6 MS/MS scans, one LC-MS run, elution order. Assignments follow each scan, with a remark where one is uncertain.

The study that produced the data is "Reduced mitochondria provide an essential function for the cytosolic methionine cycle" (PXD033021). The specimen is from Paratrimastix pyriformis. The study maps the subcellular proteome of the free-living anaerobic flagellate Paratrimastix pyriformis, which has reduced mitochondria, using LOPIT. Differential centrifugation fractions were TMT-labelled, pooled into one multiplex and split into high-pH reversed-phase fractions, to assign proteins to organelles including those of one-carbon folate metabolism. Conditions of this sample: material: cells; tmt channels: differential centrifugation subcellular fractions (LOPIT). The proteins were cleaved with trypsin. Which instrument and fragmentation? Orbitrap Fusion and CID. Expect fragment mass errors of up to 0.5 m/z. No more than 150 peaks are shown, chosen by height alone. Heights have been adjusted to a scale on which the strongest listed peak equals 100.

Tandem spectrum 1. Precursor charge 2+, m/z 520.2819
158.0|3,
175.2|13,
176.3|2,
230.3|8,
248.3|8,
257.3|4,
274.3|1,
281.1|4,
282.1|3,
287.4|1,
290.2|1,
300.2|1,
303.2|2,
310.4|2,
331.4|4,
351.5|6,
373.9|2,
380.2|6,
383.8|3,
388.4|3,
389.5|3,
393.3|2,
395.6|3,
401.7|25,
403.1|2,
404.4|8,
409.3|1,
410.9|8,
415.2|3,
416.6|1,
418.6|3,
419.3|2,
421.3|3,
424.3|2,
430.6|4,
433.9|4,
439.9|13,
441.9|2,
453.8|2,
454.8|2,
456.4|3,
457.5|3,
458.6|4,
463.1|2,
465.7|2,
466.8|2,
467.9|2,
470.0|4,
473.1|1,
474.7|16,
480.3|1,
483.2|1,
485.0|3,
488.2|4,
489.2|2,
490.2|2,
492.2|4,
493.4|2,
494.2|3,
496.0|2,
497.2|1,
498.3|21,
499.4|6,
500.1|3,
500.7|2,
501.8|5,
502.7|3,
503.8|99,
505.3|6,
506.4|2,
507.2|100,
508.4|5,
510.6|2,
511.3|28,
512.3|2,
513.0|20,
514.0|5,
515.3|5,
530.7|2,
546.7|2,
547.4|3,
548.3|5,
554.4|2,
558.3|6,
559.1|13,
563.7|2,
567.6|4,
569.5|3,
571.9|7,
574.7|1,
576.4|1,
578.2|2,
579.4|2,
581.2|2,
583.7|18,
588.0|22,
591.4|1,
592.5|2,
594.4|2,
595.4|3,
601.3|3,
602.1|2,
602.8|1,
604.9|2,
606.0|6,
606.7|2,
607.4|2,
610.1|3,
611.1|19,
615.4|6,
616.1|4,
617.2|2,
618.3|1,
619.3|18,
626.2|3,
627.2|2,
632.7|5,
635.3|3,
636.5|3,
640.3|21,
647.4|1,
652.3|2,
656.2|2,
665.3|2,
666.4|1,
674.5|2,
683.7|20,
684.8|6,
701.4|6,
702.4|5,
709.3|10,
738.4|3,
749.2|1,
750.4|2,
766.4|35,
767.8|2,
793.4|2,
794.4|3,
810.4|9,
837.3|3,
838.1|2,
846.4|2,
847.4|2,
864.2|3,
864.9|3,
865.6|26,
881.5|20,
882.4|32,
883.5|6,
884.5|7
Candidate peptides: {"[TMT6plex]-TGC[Carbamidomethyl]AFVR": 0.70}
Labelled peaks: y1 (175.2), b1 (331.4), b2 (388.4), y3-NH3 (404.4), y3 (421.3), precursor-H2O++ (511.3), b3 (548.3), b4-H2O (601.3), b4 (619.3), y6 (709.3), b5 (766.4), b6 (865.6)

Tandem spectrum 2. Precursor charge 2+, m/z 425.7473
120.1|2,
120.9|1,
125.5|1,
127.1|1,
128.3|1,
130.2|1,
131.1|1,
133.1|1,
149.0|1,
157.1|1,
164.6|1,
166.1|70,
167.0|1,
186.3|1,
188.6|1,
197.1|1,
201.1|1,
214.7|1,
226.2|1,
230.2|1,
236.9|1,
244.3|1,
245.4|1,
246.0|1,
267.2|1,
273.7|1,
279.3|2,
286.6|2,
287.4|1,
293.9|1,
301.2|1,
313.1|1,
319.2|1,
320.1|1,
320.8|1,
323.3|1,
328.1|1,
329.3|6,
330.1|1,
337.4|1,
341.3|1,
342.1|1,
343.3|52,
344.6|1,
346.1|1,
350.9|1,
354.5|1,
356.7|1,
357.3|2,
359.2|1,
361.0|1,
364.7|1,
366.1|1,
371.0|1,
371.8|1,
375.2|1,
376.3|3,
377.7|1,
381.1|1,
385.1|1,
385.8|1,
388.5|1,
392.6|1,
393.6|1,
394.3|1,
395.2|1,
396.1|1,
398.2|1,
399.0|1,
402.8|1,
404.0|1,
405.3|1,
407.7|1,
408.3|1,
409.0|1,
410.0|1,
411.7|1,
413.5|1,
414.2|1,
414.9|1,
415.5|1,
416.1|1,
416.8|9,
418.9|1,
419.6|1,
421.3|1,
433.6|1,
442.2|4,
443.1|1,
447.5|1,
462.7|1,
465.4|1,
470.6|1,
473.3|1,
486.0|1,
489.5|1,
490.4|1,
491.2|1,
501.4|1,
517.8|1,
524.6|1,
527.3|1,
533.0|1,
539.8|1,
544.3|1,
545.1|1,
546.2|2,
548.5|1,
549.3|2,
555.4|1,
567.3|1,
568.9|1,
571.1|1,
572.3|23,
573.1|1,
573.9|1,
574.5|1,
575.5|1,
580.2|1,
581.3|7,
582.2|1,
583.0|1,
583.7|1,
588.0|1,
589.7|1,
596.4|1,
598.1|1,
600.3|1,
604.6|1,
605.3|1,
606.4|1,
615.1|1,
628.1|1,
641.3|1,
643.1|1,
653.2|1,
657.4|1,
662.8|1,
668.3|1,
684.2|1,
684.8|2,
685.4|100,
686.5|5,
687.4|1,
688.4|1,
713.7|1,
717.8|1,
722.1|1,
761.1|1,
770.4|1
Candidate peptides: none found

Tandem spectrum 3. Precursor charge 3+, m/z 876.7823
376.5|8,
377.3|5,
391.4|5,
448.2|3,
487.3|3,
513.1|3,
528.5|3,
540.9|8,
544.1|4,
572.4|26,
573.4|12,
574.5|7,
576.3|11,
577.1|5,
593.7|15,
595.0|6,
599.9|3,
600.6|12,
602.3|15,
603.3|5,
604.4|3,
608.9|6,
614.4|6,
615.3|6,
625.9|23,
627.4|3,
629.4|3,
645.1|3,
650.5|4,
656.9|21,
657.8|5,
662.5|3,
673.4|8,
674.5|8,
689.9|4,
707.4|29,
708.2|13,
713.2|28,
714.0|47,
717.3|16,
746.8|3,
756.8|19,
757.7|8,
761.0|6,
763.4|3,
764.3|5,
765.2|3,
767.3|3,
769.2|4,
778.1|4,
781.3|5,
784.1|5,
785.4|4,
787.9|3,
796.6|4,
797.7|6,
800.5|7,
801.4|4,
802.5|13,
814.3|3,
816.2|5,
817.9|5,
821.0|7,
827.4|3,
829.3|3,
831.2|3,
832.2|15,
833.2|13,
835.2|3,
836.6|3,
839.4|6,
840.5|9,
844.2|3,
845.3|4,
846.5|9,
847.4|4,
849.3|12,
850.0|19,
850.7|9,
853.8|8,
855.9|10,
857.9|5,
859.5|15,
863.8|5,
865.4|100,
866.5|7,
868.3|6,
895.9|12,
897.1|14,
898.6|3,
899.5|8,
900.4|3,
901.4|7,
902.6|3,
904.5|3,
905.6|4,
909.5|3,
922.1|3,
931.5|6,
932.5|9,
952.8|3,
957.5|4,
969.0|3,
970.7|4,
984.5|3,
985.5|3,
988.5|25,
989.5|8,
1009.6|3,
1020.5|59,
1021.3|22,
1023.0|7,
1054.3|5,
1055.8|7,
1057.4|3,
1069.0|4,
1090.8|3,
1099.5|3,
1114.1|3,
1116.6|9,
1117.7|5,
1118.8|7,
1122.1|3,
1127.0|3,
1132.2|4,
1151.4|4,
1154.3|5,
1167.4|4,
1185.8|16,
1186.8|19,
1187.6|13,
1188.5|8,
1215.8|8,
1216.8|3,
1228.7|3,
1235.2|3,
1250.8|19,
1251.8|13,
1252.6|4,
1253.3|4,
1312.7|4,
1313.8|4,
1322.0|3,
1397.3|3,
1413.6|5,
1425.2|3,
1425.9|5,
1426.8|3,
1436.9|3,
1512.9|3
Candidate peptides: {"[TMT6plex]-FASPDFDAAVYVQGVDDPEK[TMT6plex]": 0.90}
Calculated monoisotopic mass: 2627.3161 Da
Share of listed intensity explained: 17%
Bond coverage: 9 of 19
Labelled peaks: b2 (448.2), y3 (602.3), y3 M+1 (603.3), b10++ (625.9), b11++ (707.4), y4 (717.3), b12++ (756.8), y5 (832.2), b14-H2O++ (840.5), b14++ (849.3), y6 (931.5), y15-H2O++ (932.5), y7 (988.5), y7 M+1 (989.5), y8 (1116.6), y8 M+1 (1117.7), b11 (1413.6)

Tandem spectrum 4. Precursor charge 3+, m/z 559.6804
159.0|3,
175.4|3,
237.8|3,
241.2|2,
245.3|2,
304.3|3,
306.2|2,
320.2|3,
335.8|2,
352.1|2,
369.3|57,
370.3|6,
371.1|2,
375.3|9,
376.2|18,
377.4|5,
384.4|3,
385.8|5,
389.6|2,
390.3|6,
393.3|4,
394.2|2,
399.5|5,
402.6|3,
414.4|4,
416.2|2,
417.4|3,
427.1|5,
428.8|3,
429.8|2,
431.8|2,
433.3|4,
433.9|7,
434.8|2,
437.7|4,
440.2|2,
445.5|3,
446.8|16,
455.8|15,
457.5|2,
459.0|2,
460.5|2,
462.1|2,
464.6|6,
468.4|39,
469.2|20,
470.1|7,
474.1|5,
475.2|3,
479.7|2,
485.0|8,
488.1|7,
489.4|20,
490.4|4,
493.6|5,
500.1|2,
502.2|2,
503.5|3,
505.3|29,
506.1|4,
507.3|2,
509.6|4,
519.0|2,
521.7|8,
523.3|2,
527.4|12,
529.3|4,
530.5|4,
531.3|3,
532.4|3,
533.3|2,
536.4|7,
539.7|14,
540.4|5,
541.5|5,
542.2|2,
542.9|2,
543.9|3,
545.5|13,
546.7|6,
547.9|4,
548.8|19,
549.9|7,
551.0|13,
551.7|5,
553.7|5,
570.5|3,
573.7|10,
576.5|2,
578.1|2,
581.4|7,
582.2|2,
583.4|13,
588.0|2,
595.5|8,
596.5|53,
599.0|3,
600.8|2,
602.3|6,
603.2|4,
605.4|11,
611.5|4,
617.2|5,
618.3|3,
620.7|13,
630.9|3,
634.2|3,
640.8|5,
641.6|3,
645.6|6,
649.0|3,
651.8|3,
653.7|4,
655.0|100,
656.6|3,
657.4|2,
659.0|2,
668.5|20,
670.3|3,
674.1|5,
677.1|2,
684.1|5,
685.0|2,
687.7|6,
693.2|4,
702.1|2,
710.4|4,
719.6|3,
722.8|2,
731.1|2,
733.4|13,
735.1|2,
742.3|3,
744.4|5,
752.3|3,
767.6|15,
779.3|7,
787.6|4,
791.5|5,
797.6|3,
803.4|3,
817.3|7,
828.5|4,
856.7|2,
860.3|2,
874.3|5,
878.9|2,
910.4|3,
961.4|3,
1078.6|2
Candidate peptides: {"[TMT6plex]-VNPVASLVSLVPPR": 0.98}
Calculated monoisotopic mass: 1676.0188 Da
Share of listed intensity explained: 40%
Bond coverage: 7 of 13
Labelled peaks: y3 (369.3), y3 M+1 (370.3), y7-H2O++ (375.3), b7-H2O++ (446.8), b7++ (455.8), y4 (468.4), b8++ (505.3), b3 (540.4), b9++ (548.8), b10-H2O++ (596.5), b10++ (605.4), b11++ (655.0), y6 (668.5), y7 (767.6), b6 (797.6)

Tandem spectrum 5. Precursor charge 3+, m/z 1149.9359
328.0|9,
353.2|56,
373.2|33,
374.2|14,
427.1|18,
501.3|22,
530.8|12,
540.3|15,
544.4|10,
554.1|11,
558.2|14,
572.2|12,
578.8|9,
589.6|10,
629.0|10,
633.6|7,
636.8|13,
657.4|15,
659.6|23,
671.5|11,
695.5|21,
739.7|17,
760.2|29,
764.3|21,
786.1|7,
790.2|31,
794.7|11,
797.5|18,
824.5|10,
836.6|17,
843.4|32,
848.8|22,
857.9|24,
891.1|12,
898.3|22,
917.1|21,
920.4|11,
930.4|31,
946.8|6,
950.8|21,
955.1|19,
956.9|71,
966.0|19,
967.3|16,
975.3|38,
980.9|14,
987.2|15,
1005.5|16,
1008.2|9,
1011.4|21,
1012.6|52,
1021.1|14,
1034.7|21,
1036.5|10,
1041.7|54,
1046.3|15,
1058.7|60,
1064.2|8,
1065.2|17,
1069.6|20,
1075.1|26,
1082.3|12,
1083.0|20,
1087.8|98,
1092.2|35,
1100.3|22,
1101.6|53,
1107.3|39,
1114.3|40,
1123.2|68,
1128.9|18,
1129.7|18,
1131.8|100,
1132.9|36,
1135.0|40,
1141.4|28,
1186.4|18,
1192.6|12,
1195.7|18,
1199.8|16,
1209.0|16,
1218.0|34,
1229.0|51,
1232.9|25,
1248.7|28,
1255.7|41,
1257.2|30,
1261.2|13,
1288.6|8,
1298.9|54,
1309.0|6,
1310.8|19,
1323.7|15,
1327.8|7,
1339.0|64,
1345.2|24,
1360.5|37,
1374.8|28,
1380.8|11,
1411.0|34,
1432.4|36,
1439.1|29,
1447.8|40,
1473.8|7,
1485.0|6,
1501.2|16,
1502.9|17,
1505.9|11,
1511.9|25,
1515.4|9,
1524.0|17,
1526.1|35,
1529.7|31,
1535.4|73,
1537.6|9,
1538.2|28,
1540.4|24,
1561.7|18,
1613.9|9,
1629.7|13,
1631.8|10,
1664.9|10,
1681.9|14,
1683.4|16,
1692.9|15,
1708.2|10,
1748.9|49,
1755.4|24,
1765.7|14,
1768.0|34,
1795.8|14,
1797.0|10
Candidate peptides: no peptide assigned

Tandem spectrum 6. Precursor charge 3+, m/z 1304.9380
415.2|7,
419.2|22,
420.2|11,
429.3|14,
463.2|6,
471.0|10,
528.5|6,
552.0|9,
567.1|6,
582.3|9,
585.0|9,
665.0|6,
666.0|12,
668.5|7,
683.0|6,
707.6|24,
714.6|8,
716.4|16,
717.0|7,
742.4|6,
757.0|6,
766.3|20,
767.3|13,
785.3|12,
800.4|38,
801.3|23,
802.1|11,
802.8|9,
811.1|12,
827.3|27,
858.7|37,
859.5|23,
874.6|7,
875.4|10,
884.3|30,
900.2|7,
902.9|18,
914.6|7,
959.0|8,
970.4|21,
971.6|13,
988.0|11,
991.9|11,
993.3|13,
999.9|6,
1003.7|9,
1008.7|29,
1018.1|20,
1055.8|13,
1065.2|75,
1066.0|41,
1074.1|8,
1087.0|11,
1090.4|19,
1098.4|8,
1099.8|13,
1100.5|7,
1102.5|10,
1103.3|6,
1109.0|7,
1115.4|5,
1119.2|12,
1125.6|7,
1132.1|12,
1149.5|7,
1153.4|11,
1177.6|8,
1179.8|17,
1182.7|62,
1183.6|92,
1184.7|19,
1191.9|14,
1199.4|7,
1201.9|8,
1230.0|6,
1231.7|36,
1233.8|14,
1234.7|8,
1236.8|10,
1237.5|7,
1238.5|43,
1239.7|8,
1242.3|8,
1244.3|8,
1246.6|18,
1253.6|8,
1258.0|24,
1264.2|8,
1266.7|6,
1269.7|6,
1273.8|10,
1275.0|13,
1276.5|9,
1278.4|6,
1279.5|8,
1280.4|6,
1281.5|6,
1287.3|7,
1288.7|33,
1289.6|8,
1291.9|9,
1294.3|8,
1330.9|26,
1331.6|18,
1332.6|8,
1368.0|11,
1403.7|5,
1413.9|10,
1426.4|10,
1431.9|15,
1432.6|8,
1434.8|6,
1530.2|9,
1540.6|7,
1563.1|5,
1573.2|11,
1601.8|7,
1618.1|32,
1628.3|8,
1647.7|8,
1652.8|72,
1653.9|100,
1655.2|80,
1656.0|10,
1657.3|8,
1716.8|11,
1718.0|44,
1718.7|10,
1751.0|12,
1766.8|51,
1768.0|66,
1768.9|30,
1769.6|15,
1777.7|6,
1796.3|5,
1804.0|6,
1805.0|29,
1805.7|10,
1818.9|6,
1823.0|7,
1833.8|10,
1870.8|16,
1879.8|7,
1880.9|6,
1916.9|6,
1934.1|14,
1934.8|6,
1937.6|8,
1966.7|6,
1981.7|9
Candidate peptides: no reliable match